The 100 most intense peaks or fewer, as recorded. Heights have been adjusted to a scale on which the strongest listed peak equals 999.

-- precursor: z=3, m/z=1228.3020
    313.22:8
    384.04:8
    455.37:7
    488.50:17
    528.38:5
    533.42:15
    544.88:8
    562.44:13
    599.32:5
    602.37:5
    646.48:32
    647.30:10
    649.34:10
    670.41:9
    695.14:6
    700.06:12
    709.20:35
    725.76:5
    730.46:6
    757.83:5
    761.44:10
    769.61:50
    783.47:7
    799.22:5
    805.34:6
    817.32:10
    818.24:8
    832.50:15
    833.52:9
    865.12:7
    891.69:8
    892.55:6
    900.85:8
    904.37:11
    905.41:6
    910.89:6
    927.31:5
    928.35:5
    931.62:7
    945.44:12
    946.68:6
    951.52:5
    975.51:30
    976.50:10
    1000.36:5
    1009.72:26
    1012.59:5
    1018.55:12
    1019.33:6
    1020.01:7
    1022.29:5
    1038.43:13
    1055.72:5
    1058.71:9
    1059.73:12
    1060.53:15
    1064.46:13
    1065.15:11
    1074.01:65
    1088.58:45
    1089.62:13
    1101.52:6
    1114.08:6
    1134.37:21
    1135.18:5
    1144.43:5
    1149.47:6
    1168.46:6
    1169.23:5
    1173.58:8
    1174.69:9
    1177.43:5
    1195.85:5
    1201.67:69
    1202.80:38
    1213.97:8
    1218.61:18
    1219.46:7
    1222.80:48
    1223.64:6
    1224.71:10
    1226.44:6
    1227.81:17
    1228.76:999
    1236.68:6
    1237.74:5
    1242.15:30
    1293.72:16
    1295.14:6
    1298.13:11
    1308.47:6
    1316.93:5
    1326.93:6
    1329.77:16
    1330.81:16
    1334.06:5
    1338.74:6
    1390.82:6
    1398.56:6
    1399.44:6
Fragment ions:
* 488.50 = b9²⁺
* 533.42 = y5
* 544.88 = b10²⁺
* 562.44 = b4
* 646.48 = y6
* 647.30 = y6 iso1
* 649.34 = b5
* 709.20 = b13²⁺
* 761.44 = y7
* 769.61 = y15²⁺
* 832.50 = y8
* 865.12 = b16²⁺
* 931.62 = y9
* 975.51 = b9
* 976.50 = b9 iso1
* 1009.72 = b19²⁺
* 1018.55 = y10
* 1038.43 = b20²⁺
* 1074.01 = b21²⁺
* 1088.58 = b10
* 1089.62 = b10 iso1
* 1134.37 = y23²⁺
* 1195.85 = b23²⁺
* 1201.67 = b11
* 1202.80 = b11 iso1
* 1218.61 = y12-H2O
* 1219.46 = y12-H2O iso1
* 1236.68 = y12
* 1237.74 = y12 iso1
* 1293.72 = y13
* 1298.13 = y26²⁺
* 1329.77 = b12
* 1330.81 = b12 iso1
Peptide call: (+42.01)-SLYRSPSAALLKSPSQAAFGAPFGSMSVADLGSLTR
Estimated probability: 99%
Theoretical neutral mass: 3681.8825 Da
Explained intensity: 31%
Protein's organism: Caenorhabditis elegans
Order taken from the database: S1-R4, P6-A9, P14-Q16, A17-F19, P22-F23, S25-M26, G32-R36

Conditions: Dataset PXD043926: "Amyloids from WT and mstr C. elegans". Sample organism: Caenorhabditis elegans. Recorded for this sample: strain: N2; genotype: wild type; material: whole worms; time: young adult; extract: amyloid enrichment (water-recovered, NaCl-precipitated insoluble fraction). Enzymatic digestion was performed using trypsin. The fragmentation method was HCD, and the measurements were made on Orbitrap Fusion Lumos. Low-resolution MS/MS; allow 0.5 m/z on fragment masses.